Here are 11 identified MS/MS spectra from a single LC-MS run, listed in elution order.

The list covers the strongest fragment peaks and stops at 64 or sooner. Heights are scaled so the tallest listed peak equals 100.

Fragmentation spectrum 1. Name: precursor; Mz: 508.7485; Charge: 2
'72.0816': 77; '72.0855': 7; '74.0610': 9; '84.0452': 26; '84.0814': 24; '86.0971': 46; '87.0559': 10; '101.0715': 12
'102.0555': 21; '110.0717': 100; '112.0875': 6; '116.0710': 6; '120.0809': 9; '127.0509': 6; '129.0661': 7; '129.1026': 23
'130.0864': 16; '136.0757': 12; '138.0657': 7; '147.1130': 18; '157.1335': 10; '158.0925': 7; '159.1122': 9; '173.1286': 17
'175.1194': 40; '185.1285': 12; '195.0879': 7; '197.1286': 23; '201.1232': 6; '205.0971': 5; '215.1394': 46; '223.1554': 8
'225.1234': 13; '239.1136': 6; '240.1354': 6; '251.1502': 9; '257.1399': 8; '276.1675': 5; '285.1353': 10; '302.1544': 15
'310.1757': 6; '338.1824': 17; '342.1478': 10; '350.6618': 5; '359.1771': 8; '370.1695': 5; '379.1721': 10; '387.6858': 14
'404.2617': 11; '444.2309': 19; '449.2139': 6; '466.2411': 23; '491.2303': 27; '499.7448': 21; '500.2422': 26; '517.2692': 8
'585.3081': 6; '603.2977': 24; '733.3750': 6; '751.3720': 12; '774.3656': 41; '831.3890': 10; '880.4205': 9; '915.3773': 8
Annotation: 175.1194 -> y1, 338.1824 -> y2, 466.2411 -> y3, 603.2977 -> y4, 302.1544 -> y4++, 359.1771 -> y5++, 774.3656 -> y6, 387.6858 -> y6++, 444.2309 -> y7++, 158.0925 -> y1-NH3, 449.2139 -> y3-NH3, 350.6618 -> y5-NH3++, 379.1721 -> y6-NH3++, 225.1234 -> b2-H2O, 102.0555 -> a1, 215.1394 -> a2, 499.7448 -> precursor-H2O++, 500.2422 -> precursor-NH3++, 84.0452 -> imm(E-H2O), 86.0971 -> imm(L/I), 87.0559 -> imm(N), 101.0715 -> imm(Q), 110.0717 -> imm(H), 112.0875 -> imm(R-NH3), 136.0757 -> imm(Y)
Likeliest peptide: ELGNHQYR
Estimated confidence: near certain
Theoretical neutral mass: 1015.4835 Da
Precursor error: -1.1 ppm
Matched intensity: 55%

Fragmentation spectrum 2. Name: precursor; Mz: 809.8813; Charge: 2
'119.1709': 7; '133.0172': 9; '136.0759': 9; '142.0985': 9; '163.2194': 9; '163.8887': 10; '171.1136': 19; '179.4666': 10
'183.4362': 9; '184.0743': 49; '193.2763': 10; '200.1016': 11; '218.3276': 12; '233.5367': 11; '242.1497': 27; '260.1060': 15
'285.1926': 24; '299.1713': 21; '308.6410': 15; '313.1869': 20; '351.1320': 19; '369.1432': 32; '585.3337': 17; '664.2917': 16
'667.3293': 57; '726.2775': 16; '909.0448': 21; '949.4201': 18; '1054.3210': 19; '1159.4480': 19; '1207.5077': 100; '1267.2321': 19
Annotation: 664.2917 -> y6, 949.4201 -> y9, 1207.5077 -> y12, 171.1136 -> b2, 242.1497 -> b3, 313.1869 -> b4, 285.1926 -> a4, 200.1016 -> int. GAA, 299.1713 -> int. GAAV
Likeliest peptide: IGAAVGSNNGNSSSNNR
Estimated confidence: very likely
Theoretical neutral mass: 1617.7455 Da
Precursor error: +1.6 ppm
Matched intensity: 39%

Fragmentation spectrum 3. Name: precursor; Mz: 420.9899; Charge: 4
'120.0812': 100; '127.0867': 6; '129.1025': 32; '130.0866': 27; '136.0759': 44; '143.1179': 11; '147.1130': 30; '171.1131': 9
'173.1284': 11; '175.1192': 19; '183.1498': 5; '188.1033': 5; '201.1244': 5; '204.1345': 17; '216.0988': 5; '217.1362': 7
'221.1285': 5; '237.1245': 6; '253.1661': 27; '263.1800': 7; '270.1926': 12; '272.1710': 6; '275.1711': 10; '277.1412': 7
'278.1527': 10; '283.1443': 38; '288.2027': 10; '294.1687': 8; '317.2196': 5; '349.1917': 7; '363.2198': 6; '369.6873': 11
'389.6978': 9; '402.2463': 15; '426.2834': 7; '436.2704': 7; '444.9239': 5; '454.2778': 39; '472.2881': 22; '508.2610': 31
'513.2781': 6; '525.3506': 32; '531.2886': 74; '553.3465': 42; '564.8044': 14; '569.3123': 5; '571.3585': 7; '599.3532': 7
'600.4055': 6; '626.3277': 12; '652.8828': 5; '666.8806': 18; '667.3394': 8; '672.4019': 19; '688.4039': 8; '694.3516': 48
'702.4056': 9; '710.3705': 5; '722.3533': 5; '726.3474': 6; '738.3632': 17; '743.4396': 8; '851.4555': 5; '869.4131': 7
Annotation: 147.1130 -> y1, 278.1527 -> y2, 349.1917 -> y3, 722.3533 -> y6, 508.2610 -> y8++, 564.8044 -> y9++, 270.1926 -> b2, 454.2778 -> b4, 553.3465 -> b5, 402.2463 -> b7++, 666.8806 -> b11++, 444.9239 -> b11+++, 702.4056 -> b12++, 129.1025 -> y1-H2O, 130.0866 -> y1-NH3, 253.1661 -> b2-NH3, 127.0867 -> b2-NH3++, 175.1192 -> b3-H2O++, 436.2704 -> b4-H2O, 426.2834 -> a4, 525.3506 -> a5, 294.1687 -> int. HR, 120.0812 -> imm(F)
Likeliest peptide: IRPSVIHRPFEAMK
Estimated confidence: near certain
Theoretical neutral mass: 1679.9294 Da
Precursor error: +0.7 ppm
Matched intensity: 49%

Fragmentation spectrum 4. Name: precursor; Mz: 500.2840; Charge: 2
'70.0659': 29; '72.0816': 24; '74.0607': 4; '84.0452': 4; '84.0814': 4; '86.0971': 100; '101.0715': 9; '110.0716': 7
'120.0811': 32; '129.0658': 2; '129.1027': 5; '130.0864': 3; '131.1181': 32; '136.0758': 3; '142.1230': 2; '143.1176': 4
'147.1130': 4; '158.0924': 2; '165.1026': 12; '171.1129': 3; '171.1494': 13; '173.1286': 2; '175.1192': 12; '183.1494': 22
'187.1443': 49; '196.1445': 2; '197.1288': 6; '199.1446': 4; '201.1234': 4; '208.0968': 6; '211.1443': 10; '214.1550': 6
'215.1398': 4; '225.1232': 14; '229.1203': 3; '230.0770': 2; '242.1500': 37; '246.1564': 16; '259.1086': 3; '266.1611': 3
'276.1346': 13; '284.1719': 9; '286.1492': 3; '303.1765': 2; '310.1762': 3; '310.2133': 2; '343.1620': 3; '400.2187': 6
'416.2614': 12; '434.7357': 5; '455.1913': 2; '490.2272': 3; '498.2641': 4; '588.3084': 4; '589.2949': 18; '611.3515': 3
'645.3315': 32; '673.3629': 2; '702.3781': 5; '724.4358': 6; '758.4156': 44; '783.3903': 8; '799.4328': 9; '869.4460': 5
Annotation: 175.1192 -> y1, 303.1765 -> y2, 416.2614 -> y3, 588.3084 -> y5, 645.3315 -> y6, 758.4156 -> y7, 242.1500 -> b2, 158.0924 -> y1-NH3, 286.1492 -> y2-NH3, 869.4460 -> y8-NH3, 434.7357 -> y8-H2O++, 225.1232 -> b2-NH3, 214.1550 -> a2, 230.0770 -> int. GGD, 343.1620 -> int. IGGD, 84.0452 -> imm(Q-NH3), 86.0971 -> imm(L/I), 101.0715 -> imm(Q)
Likeliest peptide: LQIGGDIQR
Estimated confidence: near certain
Theoretical neutral mass: 998.5509 Da
Precursor error: +2.6 ppm
Matched intensity: 42%

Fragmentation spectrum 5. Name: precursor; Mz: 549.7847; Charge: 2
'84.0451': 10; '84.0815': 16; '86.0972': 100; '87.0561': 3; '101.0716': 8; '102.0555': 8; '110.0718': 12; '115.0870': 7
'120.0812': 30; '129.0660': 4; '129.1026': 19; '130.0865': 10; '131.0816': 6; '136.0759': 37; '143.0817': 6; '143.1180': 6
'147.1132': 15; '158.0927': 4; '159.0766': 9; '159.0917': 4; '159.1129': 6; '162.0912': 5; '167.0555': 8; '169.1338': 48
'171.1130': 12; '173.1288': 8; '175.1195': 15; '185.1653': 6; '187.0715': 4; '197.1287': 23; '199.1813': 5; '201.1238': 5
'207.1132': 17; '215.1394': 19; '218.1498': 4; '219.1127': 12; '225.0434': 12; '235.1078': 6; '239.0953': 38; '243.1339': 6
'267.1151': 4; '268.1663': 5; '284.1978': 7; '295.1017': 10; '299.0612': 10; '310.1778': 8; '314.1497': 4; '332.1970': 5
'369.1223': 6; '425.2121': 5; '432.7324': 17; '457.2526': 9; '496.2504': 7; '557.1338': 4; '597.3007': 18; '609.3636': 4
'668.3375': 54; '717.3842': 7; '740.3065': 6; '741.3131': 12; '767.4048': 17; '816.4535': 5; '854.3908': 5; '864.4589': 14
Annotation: 175.1195 -> y1, 425.2121 -> y3, 496.2504 -> y4, 597.3007 -> y5, 668.3375 -> y6, 767.4048 -> y7, 864.4589 -> y8, 432.7324 -> y8++, 235.1078 -> b2, 158.0927 -> y1-NH3, 314.1497 -> b3-H2O, 207.1132 -> a2, 268.1663 -> int. PVA, 120.0812 -> imm(F), 136.0759 -> imm(Y)
Likeliest peptide: FSPVATASYR
Estimated confidence: near certain
Theoretical neutral mass: 1097.5506 Da
Precursor error: +3.9 ppm
Matched intensity: 31%

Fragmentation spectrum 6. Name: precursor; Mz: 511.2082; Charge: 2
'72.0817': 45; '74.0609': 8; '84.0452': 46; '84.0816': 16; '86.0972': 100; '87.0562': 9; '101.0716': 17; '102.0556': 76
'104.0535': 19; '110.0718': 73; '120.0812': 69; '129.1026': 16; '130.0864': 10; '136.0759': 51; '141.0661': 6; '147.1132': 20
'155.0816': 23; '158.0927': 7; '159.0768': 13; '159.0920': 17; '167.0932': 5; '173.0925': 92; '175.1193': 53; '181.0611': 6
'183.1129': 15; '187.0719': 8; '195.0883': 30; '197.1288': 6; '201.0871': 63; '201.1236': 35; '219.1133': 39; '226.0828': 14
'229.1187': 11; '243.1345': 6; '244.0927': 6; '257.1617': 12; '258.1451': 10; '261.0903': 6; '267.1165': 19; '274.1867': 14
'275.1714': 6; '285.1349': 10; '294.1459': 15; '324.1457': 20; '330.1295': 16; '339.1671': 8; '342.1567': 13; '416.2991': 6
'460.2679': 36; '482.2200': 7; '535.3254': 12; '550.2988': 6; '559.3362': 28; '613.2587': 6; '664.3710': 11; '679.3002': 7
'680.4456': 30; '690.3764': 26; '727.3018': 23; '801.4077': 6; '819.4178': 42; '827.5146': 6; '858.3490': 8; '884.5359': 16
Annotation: 175.1193 -> y1, 482.2200 -> y3, 613.2587 -> y4, 727.3018 -> y5, 858.3490 -> y6, 158.0927 -> y1-NH3, 267.1165 -> a2, 87.0562 -> imm(N), 104.0535 -> imm(M), 120.0812 -> imm(F), 136.0759 -> imm(Y)
Likeliest peptide: YMNMFC[Carbamidomethyl]R
Estimated confidence: near certain
Theoretical neutral mass: 1020.3980 Da
Precursor error: +3.8 ppm
Matched intensity: 19%

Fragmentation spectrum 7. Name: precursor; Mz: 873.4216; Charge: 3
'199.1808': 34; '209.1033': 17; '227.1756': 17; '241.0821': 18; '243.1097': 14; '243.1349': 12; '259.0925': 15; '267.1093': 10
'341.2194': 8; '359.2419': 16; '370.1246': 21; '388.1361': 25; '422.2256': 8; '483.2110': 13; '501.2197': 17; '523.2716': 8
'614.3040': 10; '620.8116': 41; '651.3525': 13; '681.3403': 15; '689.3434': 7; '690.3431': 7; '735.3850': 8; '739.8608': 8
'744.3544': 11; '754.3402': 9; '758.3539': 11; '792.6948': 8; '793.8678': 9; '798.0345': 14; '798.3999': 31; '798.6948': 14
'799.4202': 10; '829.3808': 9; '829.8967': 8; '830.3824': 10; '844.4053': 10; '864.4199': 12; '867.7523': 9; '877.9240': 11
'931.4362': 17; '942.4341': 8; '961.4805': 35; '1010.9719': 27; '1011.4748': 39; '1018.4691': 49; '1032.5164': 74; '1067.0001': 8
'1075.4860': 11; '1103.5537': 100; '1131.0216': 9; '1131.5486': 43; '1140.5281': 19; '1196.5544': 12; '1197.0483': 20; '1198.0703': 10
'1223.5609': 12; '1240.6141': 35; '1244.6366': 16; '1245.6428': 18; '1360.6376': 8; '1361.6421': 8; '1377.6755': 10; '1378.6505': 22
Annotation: 359.2419 -> y3, 651.3525 -> y5, 798.3999 -> y6, 961.4805 -> y7, 1032.5164 -> y8, 1103.5537 -> y9, 1240.6141 -> y10, 620.8116 -> y10++, 1377.6755 -> y11, 689.3434 -> y11++, 739.8608 -> y12++, 877.9240 -> y14++, 942.4341 -> y15++, 1010.9719 -> y16++, 1075.4860 -> y17++, 1196.5544 -> y19++, 798.0345 -> y19+++, 227.1756 -> b2, 341.2194 -> b3, 735.3850 -> b6, 864.4199 -> b7, 1011.4748 -> b8, 1140.5281 -> b9, 1378.6505 -> b11, 758.3539 -> b12++, 793.8678 -> b13++, 829.3808 -> b14++, 1131.0216 -> y18-NH3++, 1223.5609 -> b10-H2O, 1360.6376 -> b11-H2O, 199.1808 -> a2, 867.7523 -> precursor-NH3+++, 209.1033 -> int. HA, 243.1097 -> int. NQ, 267.1093 -> int. EH, 1197.0483 -> y19++ iso1, 1361.6421 -> b11-H2O iso1
Likeliest peptide: LLNQEHEFETHHAAYFYEAIR
Estimated confidence: near certain
Theoretical neutral mass: 2617.2350 Da
Precursor error: +3.0 ppm
Matched intensity: 64%

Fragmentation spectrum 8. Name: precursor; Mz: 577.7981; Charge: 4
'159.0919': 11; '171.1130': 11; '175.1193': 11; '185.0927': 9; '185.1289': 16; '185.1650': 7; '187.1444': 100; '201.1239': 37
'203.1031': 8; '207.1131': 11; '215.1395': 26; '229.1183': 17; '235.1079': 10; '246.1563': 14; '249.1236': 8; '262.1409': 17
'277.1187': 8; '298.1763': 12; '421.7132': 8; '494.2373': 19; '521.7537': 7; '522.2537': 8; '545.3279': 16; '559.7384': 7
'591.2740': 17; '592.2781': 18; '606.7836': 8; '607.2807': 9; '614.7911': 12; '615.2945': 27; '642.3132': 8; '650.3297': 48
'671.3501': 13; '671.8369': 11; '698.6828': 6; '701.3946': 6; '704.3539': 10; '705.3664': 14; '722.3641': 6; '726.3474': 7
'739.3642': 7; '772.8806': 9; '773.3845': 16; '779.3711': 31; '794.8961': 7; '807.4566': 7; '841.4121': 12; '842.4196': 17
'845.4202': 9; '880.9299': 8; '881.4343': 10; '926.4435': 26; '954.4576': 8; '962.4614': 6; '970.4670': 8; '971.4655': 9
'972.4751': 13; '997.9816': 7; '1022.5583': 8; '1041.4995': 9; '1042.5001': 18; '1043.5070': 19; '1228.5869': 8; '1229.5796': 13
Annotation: 262.1409 -> y2, 545.3279 -> y5, 807.4566 -> y7, 1022.5583 -> y9, 794.8961 -> y13++, 845.4202 -> y14++, 880.9299 -> y15++, 962.4614 -> y16++, 997.9816 -> y17++, 698.6828 -> y18+++, 215.1395 -> b2, 187.1444 -> a2, 881.4343 -> y15++ iso1
Likeliest peptide: TLVAYATHYEHSQYVGLLDK
Estimated confidence: near certain
Theoretical neutral mass: 2307.1535 Da
Precursor error: +4.2 ppm
Matched intensity: 25%
Probable second peptide in the scan: ALTTIWAEHLSEEAR [z=3] - 175.1193 -> y1, 185.1289 -> b2, 246.1563 -> y2, 591.2740 -> y5, 704.3539 -> y6, 841.4121 -> y7, 970.4670 -> y8, 1041.4995 -> y9

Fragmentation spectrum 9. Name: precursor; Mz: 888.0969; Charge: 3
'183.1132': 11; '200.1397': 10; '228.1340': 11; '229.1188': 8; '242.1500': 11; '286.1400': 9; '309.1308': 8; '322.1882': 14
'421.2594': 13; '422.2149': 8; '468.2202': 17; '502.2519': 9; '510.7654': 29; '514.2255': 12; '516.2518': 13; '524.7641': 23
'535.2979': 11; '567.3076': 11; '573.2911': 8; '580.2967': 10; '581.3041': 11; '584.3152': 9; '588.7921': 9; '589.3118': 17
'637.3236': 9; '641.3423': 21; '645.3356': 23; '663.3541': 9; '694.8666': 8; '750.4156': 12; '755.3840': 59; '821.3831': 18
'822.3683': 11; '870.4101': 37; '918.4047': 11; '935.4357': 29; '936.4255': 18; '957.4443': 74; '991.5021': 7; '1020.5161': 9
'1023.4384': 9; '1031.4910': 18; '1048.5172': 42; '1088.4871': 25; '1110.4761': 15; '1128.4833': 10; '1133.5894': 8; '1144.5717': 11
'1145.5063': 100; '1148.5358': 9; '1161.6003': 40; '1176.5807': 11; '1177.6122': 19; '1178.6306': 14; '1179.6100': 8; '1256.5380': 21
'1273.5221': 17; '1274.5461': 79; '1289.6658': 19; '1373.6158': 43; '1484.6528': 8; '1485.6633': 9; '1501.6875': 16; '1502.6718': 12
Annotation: 322.1882 -> y2, 421.2594 -> y3, 584.3152 -> y4, 641.3423 -> y5, 755.3840 -> y6, 870.4101 -> y7, 957.4443 -> y8, 1088.4871 -> y9, 1145.5063 -> y10, 1274.5461 -> y11, 1373.6158 -> y12, 1501.6875 -> y13, 514.2255 -> b5, 821.3831 -> b8, 935.4357 -> b9, 468.2202 -> b9++, 1048.5172 -> b10, 524.7641 -> b10++, 1161.6003 -> b11, 581.3041 -> b11++, 1289.6658 -> b12, 645.3356 -> b12++, 694.8666 -> b13++, 1128.4833 -> y10-NH3, 1256.5380 -> y11-H2O, 1484.6528 -> y13-NH3, 918.4047 -> b9-NH3, 1031.4910 -> b10-NH3, 516.2518 -> b10-NH3++, 1144.5717 -> b11-NH3, 1020.5161 -> a10, 200.1397 -> int. NL-CO, 228.1340 -> int. NL, 229.1188 -> int. DI, 242.1500 -> int. LQ, 286.1400 -> int. DIG, 309.1308 -> int. GHN, 422.2149 -> int. IGHN, 1485.6633 -> y13-NH3 iso1
Likeliest peptide: IGNNDIGHNLLQVEGMSDNGYVFR
Estimated confidence: near certain
Theoretical neutral mass: 2661.2605 Da
Precursor error: +3.1 ppm
Matched intensity: 75%

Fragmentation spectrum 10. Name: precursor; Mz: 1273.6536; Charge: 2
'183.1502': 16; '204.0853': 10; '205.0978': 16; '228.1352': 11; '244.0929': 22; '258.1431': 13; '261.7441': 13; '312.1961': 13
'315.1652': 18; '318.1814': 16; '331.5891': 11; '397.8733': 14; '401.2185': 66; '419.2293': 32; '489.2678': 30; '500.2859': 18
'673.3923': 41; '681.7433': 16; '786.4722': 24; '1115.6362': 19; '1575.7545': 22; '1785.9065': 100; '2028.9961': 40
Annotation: 489.2678 -> y4, 673.3923 -> y6, 786.4722 -> y7, 1115.6362 -> y10, 1785.9065 -> y16, 2028.9961 -> y18, 205.0978 -> b2, 318.1814 -> b3, 419.2293 -> b4, 258.1431 -> y2-H2O, 401.2185 -> b4-H2O, 500.2859 -> b5-H2O, 228.1352 -> int. LN, 244.0929 -> int. NE, 315.1652 -> int. TVN
Likeliest peptide: GFITVNEPITDEDSLELALNVEK
Estimated confidence: very likely
Theoretical neutral mass: 2545.2799 Da
Precursor error: +5.0 ppm
Matched intensity: 80%

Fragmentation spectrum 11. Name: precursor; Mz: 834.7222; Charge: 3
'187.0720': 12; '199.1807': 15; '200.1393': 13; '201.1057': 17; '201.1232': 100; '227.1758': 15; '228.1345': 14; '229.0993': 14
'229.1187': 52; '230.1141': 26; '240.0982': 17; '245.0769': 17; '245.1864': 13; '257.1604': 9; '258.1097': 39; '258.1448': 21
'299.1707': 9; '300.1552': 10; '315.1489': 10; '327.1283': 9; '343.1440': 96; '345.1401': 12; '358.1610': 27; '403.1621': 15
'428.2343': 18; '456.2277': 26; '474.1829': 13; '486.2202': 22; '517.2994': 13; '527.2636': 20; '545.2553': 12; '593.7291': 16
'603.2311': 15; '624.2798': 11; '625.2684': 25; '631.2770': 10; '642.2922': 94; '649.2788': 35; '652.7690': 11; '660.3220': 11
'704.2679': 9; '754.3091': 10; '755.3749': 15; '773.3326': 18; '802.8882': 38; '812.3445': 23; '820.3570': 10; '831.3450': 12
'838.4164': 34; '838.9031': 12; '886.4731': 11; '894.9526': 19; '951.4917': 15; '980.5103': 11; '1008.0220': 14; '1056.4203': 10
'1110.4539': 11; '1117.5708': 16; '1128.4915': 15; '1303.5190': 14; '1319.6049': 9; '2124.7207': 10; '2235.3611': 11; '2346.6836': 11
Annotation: 245.1864 -> y2, 886.4731 -> y8, 229.1187 -> b2, 358.1610 -> b3, 486.2202 -> b4, 649.2788 -> b5, 812.3445 -> b6, 1128.4915 -> b9, 227.1758 -> y2-H2O, 631.2770 -> b5-H2O, 201.1232 -> a2, 299.1707 -> int. NIA, 300.1552 -> int. IAD, 343.1440 -> int. PMN, 456.2277 -> int. PMNI, 527.2636 -> int. PMNIA, 642.2922 -> int. PMNIAD
Likeliest peptide: DIEQYYSTQIDEMPMNIADII
Estimated confidence: very likely
Theoretical neutral mass: 2501.1342 Da
Precursor error: +4.2 ppm
Matched intensity: 45%
Probable second peptide in the scan: TQDEETGDGTTSVIILAGEVMAHAQTYLEQK [z=4] - 230.1141 -> b2, 345.1401 -> b3, 474.1829 -> b4, 517.2994 -> y4, 603.2311 -> b5, 980.5103 -> y8, 1117.5708 -> y9

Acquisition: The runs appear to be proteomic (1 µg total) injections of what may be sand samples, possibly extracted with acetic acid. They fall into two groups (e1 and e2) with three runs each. The enzyme used for digestion was trypsin. MS2 fragmentation method: HCD.